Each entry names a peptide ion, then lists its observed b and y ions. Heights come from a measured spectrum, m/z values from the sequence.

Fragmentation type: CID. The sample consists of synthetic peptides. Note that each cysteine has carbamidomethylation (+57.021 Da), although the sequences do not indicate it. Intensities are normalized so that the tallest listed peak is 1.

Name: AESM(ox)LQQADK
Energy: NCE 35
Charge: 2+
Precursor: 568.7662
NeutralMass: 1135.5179
mz: [201.087,262.140,288.119,295.151,333.177,425.210,435.154,461.235,468.726,533.248,548.238,589.294,676.297,702.378,804.356,849.413,875.393,936.445,990.420]
abundance: [0.143,0.120,0.046,0.005,0.164,0.025,0.086,0.230,1.000,0.199,0.232,0.195,0.154,0.229,0.121,0.095,0.100,0.587,0.193]
annotation: ["b_2","y_2","b_3","y_5 2+","y_3","y_7 2+","b_4","y_4","y_8 2+","y_9 2+","b_5","y_5","b_6","y_6","b_7","y_7","b_8","y_8","b_9"]

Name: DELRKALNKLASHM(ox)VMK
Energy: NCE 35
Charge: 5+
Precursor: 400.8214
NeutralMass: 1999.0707
mz: [147.113,189.114,221.110,238.470,245.077,250.121,257.635,262.632,276.164,278.153,311.495,314.179,321.682,331.162,354.193,357.201,374.678,392.207,394.572,410.196,413.743,418.251,429.902,447.261,453.581,466.738,470.764,492.948,514.262,524.257,530.786,534.812,548.313,574.982,587.807,591.354,642.357,644.349,661.316,670.388,713.394,738.918,748.348,812.435,819.385,821.966,826.478,878.508,932.469,940.521]
abundance: [0.047,0.009,0.007,0.041,0.172,0.006,0.012,0.177,0.022,0.023,0.626,0.023,0.031,0.185,0.078,0.141,0.930,0.216,0.160,0.761,0.037,0.051,0.110,0.077,0.199,0.417,0.123,1.000,0.068,0.213,0.052,0.545,0.027,0.029,0.082,0.010,0.020,0.011,0.029,0.029,0.007,0.008,0.016,0.003,0.004,0.001,0.013,0.001,0.002,0.009]
annotation: ["y_1","y_3 2+","y_5 3+","b_6 3+","b_2","y_6 3+","b_4 2+","y_4 2+","b_7 3+","y_2","y_8 3+","b_8 3+","b_5 2+","y_5 2+","y_9 3+","b_6 2+","y_6 2+","y_10 3+","b_10 3+","y_7 2+","b_7 2+","b_11 3+","y_11 3+","b_12 3+","y_12 3+","y_8 2+","b_8 2+","b_13 3+","b_4","y_4","y_9 2+","b_9 2+","y_14 3+","b_15 3+","y_10 2+","b_10 2+","b_5","y_11 2+","y_5","b_12 2+","b_6","b_13 2+","y_6","b_14 2+","y_7","y_14 2+","b_7","y_15 2+","y_8","b_8"]

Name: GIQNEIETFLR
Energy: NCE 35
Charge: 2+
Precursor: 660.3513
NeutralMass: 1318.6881
mz: [288.203,299.171,389.727,413.214,435.271,454.248,511.269,536.319,542.257,575.299,631.841,655.341,665.362,778.446,784.384,885.431,907.488,1021.531,1032.500,1145.584,1149.590,1262.674]
abundance: [0.206,0.091,0.002,0.040,0.288,0.003,0.012,0.552,0.387,1.000,0.069,0.003,0.278,0.796,0.184,0.134,0.161,0.448,0.108,0.098,0.056,0.001]
annotation: ["y_2","b_3","y_6 2+","b_4","y_3","y_7 2+","y_8 2+","y_4","b_5","y_9 2+","y_10 2+","b_6","y_5","y_6","b_7","b_8","y_7","y_8","b_9","b_10","y_9","y_10"]

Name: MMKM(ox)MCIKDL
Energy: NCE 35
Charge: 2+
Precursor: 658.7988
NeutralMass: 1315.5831
mz: [247.129,263.088,335.133,375.224,390.193,391.183,415.148,488.308,535.738,538.219,593.251,593.279,648.339,669.259,779.379,829.290,926.414,942.374,1054.509,1070.469,1185.496,1185.550]
abundance: [0.042,0.048,0.022,0.208,0.005,0.043,0.018,0.089,0.243,0.049,1.000,1.000,0.091,0.065,0.071,0.086,0.191,0.417,0.132,0.059,0.026,0.026]
annotation: ["y_2","b_2","b_5 2+","y_3","y_6 2+","b_3","b_6 2+","y_4","b_8 2+","b_4","b_9 2+","y_9 2+","y_5","b_5","y_6","b_6","y_7","b_7","y_8","b_8","b_9","y_9"]

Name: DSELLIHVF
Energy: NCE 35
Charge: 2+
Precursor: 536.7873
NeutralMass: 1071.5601
mz: [166.086,203.066,258.152,265.155,332.109,371.237,402.214,404.714,435.758,445.193,454.248,479.274,515.298,558.277,628.382,671.361,741.466,808.420,870.508,907.488,957.540]
abundance: [0.106,0.051,0.004,0.214,0.172,0.024,1.000,0.028,0.059,0.364,0.070,0.020,0.842,0.526,0.612,0.675,0.309,0.344,0.115,0.338,0.001]
annotation: ["y_1","b_2","y_4 2+","y_2","b_3","y_6 2+","y_3","b_7 2+","y_7 2+","b_4","b_8 2+","y_8 2+","y_4","b_5","y_5","b_6","y_6","b_7","y_7","b_8","y_8"]

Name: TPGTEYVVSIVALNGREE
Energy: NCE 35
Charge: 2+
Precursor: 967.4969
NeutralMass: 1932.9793
mz: [277.103,357.177,433.204,486.219,490.226,544.291,604.269,643.359,649.283,717.353,748.351,788.390,789.412,829.449,839.936,847.420,868.447,887.458,893.970,916.973,934.452,1000.542,1047.536,1087.574,1146.604,1186.643,1217.641,1285.711,1330.725,1444.768,1448.774,1501.790,1577.817,1657.891,1678.865,1735.886,1786.933,1832.939]
abundance: [0.003,0.017,0.037,0.056,0.136,0.011,0.426,0.008,0.069,0.378,0.170,0.827,0.155,0.401,0.004,0.238,0.017,0.896,0.405,0.176,0.049,0.293,0.118,1.000,0.192,0.768,0.084,0.340,0.099,0.032,0.263,0.011,0.092,0.015,0.019,0.048,0.001,0.001]
annotation: ["y_2","b_4","y_3","b_5","y_4","y_10 2+","y_5","y_12 2+","b_6","y_6","b_7","y_7","y_14 2+","b_16 2+","y_15 2+","b_8","y_16 2+","y_8","b_17 2+","y_17 2+","b_9","y_9","b_10","y_10","b_11","y_11","b_12","y_12","b_13","b_14","y_13","b_15","y_14","b_16","y_15","y_16","b_17","y_17"]

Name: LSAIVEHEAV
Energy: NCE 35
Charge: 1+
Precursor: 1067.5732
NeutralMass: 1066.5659
mz: [318.166,385.245,455.225,484.313,584.267,613.356,683.336,750.414,796.420,867.457,879.457,950.494,954.489]
abundance: [0.001,0.004,0.117,0.005,0.076,0.025,0.071,0.291,0.036,0.054,1.000,0.875,0.010]
annotation: ["y_3","b_4","y_4","b_5","y_5","b_6","y_6","b_7","y_7","y_8","b_8","b_9","y_9"]

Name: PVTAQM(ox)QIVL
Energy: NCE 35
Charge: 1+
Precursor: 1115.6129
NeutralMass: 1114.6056
mz: [344.254,369.213,472.313,497.272,619.348,644.307,747.407,772.366,818.444,885.450,919.492,984.518,1018.560]
abundance: [0.002,0.010,0.022,0.077,0.012,0.070,0.015,0.191,0.008,0.758,0.024,1.000,0.001]
annotation: ["y_3","b_4","y_4","b_5","y_5","b_6","y_6","b_7","y_7","b_8","y_8","b_9","y_9"]

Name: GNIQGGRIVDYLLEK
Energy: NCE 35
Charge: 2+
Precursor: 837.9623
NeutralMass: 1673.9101
mz: [276.155,285.156,342.183,389.239,398.725,413.214,448.259,470.236,496.787,502.324,505.773,527.257,587.304,603.348,631.859,643.846,665.387,683.358,695.888,700.388,752.430,764.910,780.414,796.442,879.482,895.511,992.566,1010.538,1148.667,1173.601,1205.689,1262.710,1286.685,1390.769,1399.769,1503.853,1528.812]
abundance: [0.028,0.014,0.013,0.086,0.004,0.021,0.003,0.007,0.015,0.058,0.010,0.002,0.057,0.033,0.021,0.110,0.763,0.056,0.036,0.030,0.087,0.113,0.094,0.053,0.024,0.101,0.030,1.000,0.002,0.127,0.085,0.048,0.289,0.014,0.285,0.005,0.155]
annotation: ["y_2","b_3","b_7 2+","y_3","b_8 2+","b_4","b_9 2+","b_5","y_8 2+","y_4","b_10 2+","b_6","b_11 2+","y_10 2+","y_11 2+","b_12 2+","y_5","b_7","y_12 2+","b_13 2+","y_13 2+","b_14 2+","y_6","b_8","y_7","b_9","y_8","b_10","y_9","b_11","y_10","y_11","b_12","y_12","b_13","y_13","b_14"]

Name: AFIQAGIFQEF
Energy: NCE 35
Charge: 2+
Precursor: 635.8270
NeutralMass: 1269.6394
mz: [219.113,295.129,332.197,423.187,460.255,531.293,570.256,588.314,683.340,701.398,740.361,811.398,848.466,939.457,976.525,1052.541,1105.568]
abundance: [0.084,0.118,0.186,0.163,0.191,0.280,1.000,0.150,0.121,0.994,0.161,0.463,0.137,0.280,0.230,0.009,0.426]
annotation: ["b_2","y_2","b_3","y_3","b_4","b_5","y_4","b_6","y_5","b_7","y_6","y_7","b_8","y_8","b_9","y_9","b_10"]

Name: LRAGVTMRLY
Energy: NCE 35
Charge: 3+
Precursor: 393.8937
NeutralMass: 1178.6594
mz: [171.118,182.081,199.629,226.137,249.163,270.192,291.657,295.165,299.687,341.230,342.181,365.207,398.251,420.226,443.258,451.266,455.744,497.319,499.800,533.795,582.307,598.367,683.354,729.408]
abundance: [0.002,0.167,0.007,0.005,0.151,0.025,0.131,0.054,0.437,0.008,1.000,0.111,0.044,0.002,0.143,0.258,0.019,0.671,0.411,0.013,0.530,0.097,0.222,0.001]
annotation: ["b_3 2+","y_1","b_4 2+","y_3 2+","b_5 2+","b_2","y_4 2+","y_2","b_6 2+","b_3","y_5 2+","b_7 2+","b_4","y_7 2+","b_8 2+","y_3","y_8 2+","b_5","b_9 2+","y_9 2+","y_4","b_6","y_5","b_7"]

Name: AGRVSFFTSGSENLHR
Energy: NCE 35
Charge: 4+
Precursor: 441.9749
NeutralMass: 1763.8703
mz: [129.066,143.087,156.593,175.119,192.621,213.135,236.137,252.465,270.156,285.167,300.483,309.672,312.178,334.165,334.677,378.193,383.188,383.206,406.704,425.262,432.211,450.220,461.221,471.267,477.246,500.744,505.756,539.305,546.278,549.272,565.285,574.278,613.794,618.336,647.812,668.347,670.815,691.328,727.357,755.379,765.404,812.401,866.452,899.433,1010.505]
abundance: [0.008,0.004,0.017,0.064,0.005,0.070,0.010,0.006,0.073,0.035,0.177,0.075,0.203,0.325,0.325,0.092,0.556,0.556,0.744,0.243,0.057,0.647,0.006,0.112,0.155,1.000,0.096,0.089,0.015,0.033,0.402,0.393,0.083,0.287,0.065,0.017,0.013,0.006,0.004,0.010,0.128,0.010,0.021,0.002,0.011]
annotation: ["b_2","b_3 2+","y_2 2+","y_1","b_4 2+","y_3 2+","b_5 2+","y_6 3+","y_4 2+","b_3","y_8 3+","b_6 2+","y_2","y_9 3+","y_5 2+","y_6 2+","y_10 3+","b_7 2+","y_7 2+","y_3","y_11 3+","y_8 2+","y_12 3+","b_5","b_9 2+","y_9 2+","b_10 2+","y_4","y_14 3+","b_11 2+","y_15 3+","y_10 2+","b_12 2+","b_6","y_11 2+","y_5","b_13 2+","y_12 2+","b_14 2+","y_6","b_7","y_7","b_8","y_8","b_10"]